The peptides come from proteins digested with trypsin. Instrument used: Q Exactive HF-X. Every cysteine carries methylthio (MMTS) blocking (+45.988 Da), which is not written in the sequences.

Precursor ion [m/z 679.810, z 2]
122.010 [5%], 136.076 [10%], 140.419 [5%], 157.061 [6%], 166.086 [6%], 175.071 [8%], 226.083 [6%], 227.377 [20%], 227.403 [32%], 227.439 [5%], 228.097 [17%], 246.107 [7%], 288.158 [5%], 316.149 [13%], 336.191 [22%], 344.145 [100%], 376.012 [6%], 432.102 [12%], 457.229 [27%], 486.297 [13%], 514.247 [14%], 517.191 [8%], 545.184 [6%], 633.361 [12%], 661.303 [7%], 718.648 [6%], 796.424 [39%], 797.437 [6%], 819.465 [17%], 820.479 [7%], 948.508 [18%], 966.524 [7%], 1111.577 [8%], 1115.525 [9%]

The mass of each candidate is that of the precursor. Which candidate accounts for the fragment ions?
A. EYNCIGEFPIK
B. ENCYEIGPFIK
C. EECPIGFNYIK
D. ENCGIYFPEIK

Chosen: D (ENCGIYFPEIK). Match counts for b and y ions: 1 for A, 2 for B, 0 for C and 5 for D.

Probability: 99%
Fragment annotation:
* 796.424 = y6
* 486.297 = y4
* 633.361 = y5
* 432.102 = b4-H2O
* 136.076 = immonium Y
* 1115.525 = y9
* 966.524 = y8
* 545.184 = b5-H2O
* 226.083 = b2-H2O